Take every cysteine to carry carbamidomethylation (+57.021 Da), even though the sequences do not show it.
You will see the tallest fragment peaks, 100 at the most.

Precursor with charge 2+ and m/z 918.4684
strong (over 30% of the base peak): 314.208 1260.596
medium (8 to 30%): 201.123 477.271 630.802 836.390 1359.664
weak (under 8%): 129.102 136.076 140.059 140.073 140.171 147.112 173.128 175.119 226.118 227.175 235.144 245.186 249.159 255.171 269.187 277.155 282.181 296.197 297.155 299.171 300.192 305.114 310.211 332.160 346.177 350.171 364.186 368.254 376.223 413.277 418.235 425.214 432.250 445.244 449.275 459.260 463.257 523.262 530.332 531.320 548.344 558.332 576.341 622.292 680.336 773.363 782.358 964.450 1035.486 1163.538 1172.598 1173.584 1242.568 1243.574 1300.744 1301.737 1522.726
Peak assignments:
175.119: y1 +R
523.262: y4 +SFN
836.390: y7 +PSE
964.450: y8 +Q
1035.486: y9 +A
1163.538: y10 +Q
1260.596: y11 +P
630.802: y11²⁺
1359.664: y12 +V
680.336: y12²⁺
1522.726: y13 +Y
201.123: b2 +SL
314.208: b3 +L
477.271: b4 +Y
576.341: b5 +V
1243.574: y11-NH3
622.292: y11-NH3²⁺
296.197: b3-H2O
459.260: b4-H2O
558.332: b5-H2O
173.128: a2
449.275: a4
548.344: a5
226.118: PQ internal
227.175: LL internal
249.159: LY-CO internal
277.155: LY internal
297.155: PQA internal
376.223: LYV internal
425.214: PQAQ internal
136.076: immonium Y
ID: SLLYVPQAQPSESFNR (very high)
Theoretical neutral mass: 1834.9214 Da; Error: +0.5 ppm; Protein: Heat shock protein 83 (PSYICH_LOCUS3744, A0A9P0CMD7); Observed mass: 1834.922 Da

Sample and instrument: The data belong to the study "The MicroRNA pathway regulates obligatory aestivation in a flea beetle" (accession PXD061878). Sample from Psylliodes chrysocephalus. Recorded for this sample: material: whole body, adult females (pool of 4). Protease for the digest: trypsin. Instrument = Q Exactive; fragmentation = HCD.